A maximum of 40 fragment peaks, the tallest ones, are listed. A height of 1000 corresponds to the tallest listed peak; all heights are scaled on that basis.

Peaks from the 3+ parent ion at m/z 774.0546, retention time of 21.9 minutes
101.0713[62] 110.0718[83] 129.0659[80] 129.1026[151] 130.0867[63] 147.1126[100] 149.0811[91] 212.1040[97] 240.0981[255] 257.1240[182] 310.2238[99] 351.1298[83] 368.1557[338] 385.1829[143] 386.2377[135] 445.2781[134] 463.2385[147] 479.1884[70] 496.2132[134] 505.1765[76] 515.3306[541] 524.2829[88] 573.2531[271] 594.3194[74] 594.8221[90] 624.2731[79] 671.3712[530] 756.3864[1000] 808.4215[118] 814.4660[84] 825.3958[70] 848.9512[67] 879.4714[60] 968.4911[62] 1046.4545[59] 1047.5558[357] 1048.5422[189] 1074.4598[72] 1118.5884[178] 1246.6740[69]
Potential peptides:
1) (-17.03)-QQQQQQQGHKAPAAHPEGQLK	secure
Molecular formula: C98H154N34O32 | Calculated monoisotopic mass: 2319.1468 Da | Share of listed intensity explained: 55% | Bond coverage: 12 of 20 | Source protein: Nucleobindin-1 (NUCB1, Q02818)
Peak labels: 147.11 (y1 +K), 445.28 (y4 +GQL), 671.37 (y6 +PE), 808.42 (y7 +H), 879.47 (y8 +A), 1047.56 (y10 +PA), 524.28 (y10++), 1118.59 (y11 +A), 1246.67 (y12 +K), 848.95 (y16++), 240.10 (b2 +(-17.03)-QQ), 368.16 (b3 +Q), 496.21 (b4 +Q), 624.27 (b5 +Q), 1074.46 (b9), 825.40 (b15++), 129.10 (y1-H2O), 130.09 (y1-NH3), 968.49 (y18-NH3++), 351.13 (b3-NH3), 479.19 (b4-NH3), 212.10 (a2), 257.12 (int(QQ)), 385.18 (int(QQQ)), 101.07 (Q immonium), 110.07 (H immonium)

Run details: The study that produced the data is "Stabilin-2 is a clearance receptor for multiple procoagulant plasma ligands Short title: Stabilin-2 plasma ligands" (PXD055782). Taxon: Homo sapiens. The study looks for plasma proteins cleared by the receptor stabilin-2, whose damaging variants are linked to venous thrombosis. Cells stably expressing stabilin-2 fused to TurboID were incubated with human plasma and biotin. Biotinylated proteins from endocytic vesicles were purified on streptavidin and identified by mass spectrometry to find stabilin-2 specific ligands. Sample conditions: material: cultured cells incubated with human plasma; treatment: human plasma and biotin (TurboID proximity labeling); extract: streptavidin pull-down of biotinylated proteins. The peptides come from proteins digested with trypsin. Mass spectrometer: Q Exactive. Fragmentation method: HCD.